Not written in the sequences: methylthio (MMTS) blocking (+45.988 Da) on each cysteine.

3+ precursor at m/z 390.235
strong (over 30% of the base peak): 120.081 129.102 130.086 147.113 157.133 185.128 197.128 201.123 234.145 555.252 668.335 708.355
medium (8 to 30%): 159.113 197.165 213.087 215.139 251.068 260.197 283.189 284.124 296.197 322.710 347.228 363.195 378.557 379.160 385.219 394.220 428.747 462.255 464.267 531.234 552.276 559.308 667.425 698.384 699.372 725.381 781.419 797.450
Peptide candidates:
- KLALTT(-h2o)PDISK [0.45]
- KLALT(-h2o)TPDISK [0.45]
Measured neutral mass: 1167.683 Da
Matched peaks for the first candidate:
y1-18	129.10
y1-17	130.09
y1	147.11
y2	234.15
y4	462.26
y5	559.31
y7-18^2+	363.20
b3-17	296.20
y7-18	725.38
y3	347.23

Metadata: Sample: Marchantia polymorpha. Cleavage enzyme: trypsin. The spectra come from Orbitrap Exploris 480, and fragmentation was by HCD.